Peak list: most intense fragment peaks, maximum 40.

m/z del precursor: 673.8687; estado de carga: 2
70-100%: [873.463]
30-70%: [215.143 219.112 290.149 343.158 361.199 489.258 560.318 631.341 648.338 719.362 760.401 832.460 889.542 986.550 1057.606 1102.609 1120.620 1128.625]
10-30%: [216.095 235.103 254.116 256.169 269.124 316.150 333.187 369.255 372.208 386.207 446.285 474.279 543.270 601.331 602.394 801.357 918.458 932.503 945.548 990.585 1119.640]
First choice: FAAALLEAAQVDK [0.99]
Calculated monoisotopic mass: 1345.7242 Da
Backbone bonds with an ion: 6 of 12
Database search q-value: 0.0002
Neutral mass: 1345.723 Da
Order taken from the database: F1-A2, A4-L5, L6-E7, V11-K13
Annotated peaks: 873.46 (y8) | 1128.63 (y11) | 986.55 (b10) | 290.15 (b3) | 1057.61 (y10) | 219.11 (b2) | 631.34 (y6) | 343.16 (int(QVD)) | 489.26 (y4) | 543.27 (y5-NH3) | 474.28 (b5)

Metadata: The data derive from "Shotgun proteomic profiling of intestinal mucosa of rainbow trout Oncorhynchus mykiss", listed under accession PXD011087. Organism of origin: Oncorhynchus mykiss. The sample: material: posterior intestinal mucosa; treatment: Yersinia ruckeri biotype 2 (A7959-11) bath exposure; time: 3 days post exposure; extract: FASP tryptic digest. The proteins were cleaved with trypsin. For these measurements the instrument was TripleTOF 5600.